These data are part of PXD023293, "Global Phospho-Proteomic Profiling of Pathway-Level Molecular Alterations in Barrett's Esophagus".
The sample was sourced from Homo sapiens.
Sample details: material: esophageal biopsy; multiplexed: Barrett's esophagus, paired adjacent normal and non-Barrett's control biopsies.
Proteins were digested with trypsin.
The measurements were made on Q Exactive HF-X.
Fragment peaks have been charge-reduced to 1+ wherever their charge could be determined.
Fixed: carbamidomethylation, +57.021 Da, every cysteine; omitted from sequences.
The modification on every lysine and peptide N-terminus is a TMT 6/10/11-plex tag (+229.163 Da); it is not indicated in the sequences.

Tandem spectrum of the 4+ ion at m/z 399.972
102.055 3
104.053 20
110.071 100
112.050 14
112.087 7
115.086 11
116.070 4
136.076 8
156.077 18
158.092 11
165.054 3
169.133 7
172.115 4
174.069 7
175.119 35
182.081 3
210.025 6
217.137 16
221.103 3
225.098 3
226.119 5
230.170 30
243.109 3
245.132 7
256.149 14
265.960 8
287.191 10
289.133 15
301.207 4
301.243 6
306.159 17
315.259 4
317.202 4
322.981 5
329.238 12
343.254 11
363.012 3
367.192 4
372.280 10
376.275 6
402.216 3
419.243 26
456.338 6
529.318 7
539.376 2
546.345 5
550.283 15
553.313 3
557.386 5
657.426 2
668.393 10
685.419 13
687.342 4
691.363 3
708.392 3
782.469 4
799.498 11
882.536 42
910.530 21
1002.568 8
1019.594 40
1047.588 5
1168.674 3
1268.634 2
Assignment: VAERPQHMLMR
Confidence in the match: confident, 99%
Modified residues: only the fixed ones; Explained intensity: 69%; Cleavages seen: 9 of 10; Protein match: Ribonucleoside-diphosphate reductase large subunit (RRM1, P23921); Location: 163-173; Taxon: Homo sapiens; Observed mass: 1595.859 Da; Order not shown by the fragments: A2-E3
Peak labels: 102.06: E immonium | 104.05: M immonium | 110.07: H immonium | 112.09: R-NH3 immonium | 158.09: y(1)-NH3 | 175.12: y(1) | 217.14: internal ML-CO | 226.12: internal PQ | 230.17: tag ion | 245.13: internal ML | 289.13: y(2)-NH3 | 301.24: a(1) | 306.16: y(2) | 329.24: b(1) | 372.28: a(2) | 402.22: y(3)-NH3 | 419.24: y(3) | 529.32: b(3) | 550.28: y(4) | 657.43: a(4) | 668.39: b(4)-NH3 | 685.42: b(4) | 687.34: y(5) | 782.47: b(5) | 882.54: a(6) | 910.53: b(6) | 1019.59: a(7) | 1047.59: b(7) | 1268.63: y(10)